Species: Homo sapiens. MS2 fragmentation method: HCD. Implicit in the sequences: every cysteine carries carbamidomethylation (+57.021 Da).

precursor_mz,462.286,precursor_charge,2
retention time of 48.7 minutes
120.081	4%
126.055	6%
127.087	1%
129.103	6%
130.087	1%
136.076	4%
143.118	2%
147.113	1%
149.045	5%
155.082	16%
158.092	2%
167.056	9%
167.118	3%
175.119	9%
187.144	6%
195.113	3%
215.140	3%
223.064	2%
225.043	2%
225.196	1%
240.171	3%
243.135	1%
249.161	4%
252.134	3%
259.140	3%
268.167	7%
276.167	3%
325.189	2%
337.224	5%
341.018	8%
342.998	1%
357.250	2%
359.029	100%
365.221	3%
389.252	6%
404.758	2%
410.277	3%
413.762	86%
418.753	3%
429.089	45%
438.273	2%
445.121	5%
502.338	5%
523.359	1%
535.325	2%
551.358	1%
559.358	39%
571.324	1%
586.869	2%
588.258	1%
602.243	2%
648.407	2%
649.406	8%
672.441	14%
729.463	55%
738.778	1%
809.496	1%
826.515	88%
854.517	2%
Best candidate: PPGIGLLTR
Certainty: confident, 99%
Chemical formula: C42H74N12O11 | Calculated mass: 922.5600 Da | Bond coverage: 8 of 8 | Species: Homo sapiens | Neutral mass: 922.557 Da | Order not shown by the fragments: none
What each peak is: 127.087 is PG-CO internal, 155.082 is PG internal, 158.092 is y1-NH3, 167.118 is a2, 175.119 is y1, 187.144 is LT-CO internal, 195.113 is b2, 215.140 is LT internal, 252.134 is b3, 259.140 is y2-NH3, 268.167 is PGI internal, 276.167 is y2, 325.189 is PGIG internal, 337.224 is a4, 365.221 is b4, 389.252 is y3, 404.758 is y8-H2O^2, 413.762 is y8^2, 438.273 is PGIGL internal, 502.338 is y4, 535.325 is b6, 551.358 is PGIGLL internal, 559.358 is y5, 648.407 is b7, 672.441 is y6, 729.463 is y7, 809.496 is y8-NH3, 826.515 is y8